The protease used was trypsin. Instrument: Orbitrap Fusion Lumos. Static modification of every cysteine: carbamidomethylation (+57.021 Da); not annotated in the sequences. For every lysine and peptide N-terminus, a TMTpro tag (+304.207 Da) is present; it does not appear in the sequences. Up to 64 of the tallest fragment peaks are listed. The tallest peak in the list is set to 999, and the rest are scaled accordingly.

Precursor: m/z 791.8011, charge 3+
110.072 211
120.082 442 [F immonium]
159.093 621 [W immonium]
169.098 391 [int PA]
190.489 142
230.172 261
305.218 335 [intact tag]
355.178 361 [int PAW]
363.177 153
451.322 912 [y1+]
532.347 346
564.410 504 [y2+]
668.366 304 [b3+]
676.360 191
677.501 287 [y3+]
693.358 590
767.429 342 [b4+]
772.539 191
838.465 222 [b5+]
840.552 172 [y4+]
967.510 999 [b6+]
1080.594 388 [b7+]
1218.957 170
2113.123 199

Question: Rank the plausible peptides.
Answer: FTDVAEIPAWVYLLK
How sure: 99%

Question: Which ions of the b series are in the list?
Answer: b3, b4, b5, b6 and b7.

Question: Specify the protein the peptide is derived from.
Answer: Volume-regulated anion channel subunit LRRC8D (Lrrc8d, Q8BGR2), residues 547 to 561.